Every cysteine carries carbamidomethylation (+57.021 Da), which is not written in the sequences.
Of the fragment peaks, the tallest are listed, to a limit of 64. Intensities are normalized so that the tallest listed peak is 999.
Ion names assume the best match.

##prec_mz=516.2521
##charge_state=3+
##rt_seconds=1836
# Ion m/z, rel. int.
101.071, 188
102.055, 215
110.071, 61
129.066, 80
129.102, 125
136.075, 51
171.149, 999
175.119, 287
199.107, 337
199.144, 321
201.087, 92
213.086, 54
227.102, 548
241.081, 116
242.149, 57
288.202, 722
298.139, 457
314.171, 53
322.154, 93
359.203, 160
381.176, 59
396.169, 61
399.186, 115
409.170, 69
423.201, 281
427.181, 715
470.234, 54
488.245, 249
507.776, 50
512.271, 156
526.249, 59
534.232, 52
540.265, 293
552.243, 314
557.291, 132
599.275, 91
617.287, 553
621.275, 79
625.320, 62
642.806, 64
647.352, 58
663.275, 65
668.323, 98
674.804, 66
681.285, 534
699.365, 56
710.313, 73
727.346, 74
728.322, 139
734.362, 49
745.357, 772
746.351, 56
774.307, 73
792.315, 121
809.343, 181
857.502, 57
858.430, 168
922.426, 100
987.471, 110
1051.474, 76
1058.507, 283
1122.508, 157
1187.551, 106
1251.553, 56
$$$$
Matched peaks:
  175.119 y(1)+
  322.154 y(2)+
  423.201 y(3)+
  552.243 y(4)+
  681.285 y(5)+
  809.343 y(6)+
  922.426 y(7)+
  1051.474 y(8)+
  1122.508 y(9)+
  1251.553 y(10)+
  674.804 y(11)++
  199.144 b(2)+
  625.320 b(6)+
  359.203 y(3)-CH4SO+
  488.245 y(4)-CH4SO+
  534.232 y(4)-H2O+
  617.287 y(5)-CH4SO+
  663.275 y(5)-H2O+
  792.315 y(6)-NH3+
  396.169 y(6)-H2O++
  858.430 y(7)-CH4SO+
  987.471 y(8)-CH4SO+
  1058.507 y(9)-CH4SO+
  1187.551 y(10)-CH4SO+
  642.806 y(11)-CH4SO++
  171.149 a(2)+
  298.139 int(PEA)
  314.171 int(AEL)
  427.181 int(PEAE)
  540.265 int(PEAEL)
  668.323 int(PEAELQ)
  101.071 Imm-Q
  102.055 Imm-E
Sequence: VVPEAELQEETM[Oxidation]R, confident, 99%
Mods: oxidation on M12 | Formula: C64H107N17O25S | Error: -0.0 ppm | Share of listed intensity explained: 63% | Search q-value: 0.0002 | Neutral mass: 1545.734 Da | Order not shown by the fragments: none

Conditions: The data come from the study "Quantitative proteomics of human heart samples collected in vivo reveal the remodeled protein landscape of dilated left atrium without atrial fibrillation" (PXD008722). Derived from Homo sapiens. Conditions of this sample: material: right atrium biopsy; clinical group: mitral valve regurgitation; fraction: 12. The enzyme used for digestion was trypsin. Instrument: Q Exactive; fragmentation: HCD.